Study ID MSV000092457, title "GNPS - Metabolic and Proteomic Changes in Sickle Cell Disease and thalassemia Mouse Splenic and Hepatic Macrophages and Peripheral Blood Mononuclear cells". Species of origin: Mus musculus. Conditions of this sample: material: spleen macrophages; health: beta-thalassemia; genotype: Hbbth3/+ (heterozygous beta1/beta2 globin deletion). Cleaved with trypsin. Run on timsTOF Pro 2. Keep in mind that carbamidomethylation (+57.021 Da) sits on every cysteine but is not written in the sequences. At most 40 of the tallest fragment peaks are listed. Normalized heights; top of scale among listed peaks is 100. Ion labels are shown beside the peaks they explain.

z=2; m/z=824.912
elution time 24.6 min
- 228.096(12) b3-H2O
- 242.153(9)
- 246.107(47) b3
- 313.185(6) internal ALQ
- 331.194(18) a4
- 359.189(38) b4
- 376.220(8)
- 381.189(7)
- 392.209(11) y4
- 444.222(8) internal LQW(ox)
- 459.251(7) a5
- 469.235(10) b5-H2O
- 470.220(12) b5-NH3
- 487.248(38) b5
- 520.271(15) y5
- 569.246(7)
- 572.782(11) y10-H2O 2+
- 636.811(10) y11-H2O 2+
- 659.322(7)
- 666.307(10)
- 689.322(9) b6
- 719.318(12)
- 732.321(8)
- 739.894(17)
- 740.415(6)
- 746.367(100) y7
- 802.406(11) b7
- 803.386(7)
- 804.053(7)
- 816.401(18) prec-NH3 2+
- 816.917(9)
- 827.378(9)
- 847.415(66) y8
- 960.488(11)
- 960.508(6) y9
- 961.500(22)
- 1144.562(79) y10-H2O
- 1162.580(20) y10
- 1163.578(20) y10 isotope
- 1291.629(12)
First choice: SSALQW(ox)LTPEQTSGK
How sure: good
Formula: C71H113N19O26
Monoisotopic mass: 1647.8104 Da
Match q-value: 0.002
Source protein: Leukotriene A-4 hydrolase (Lta4h, P24527)
Location: 113-127
Species: Mus musculus
Observed mass: 1647.809 Da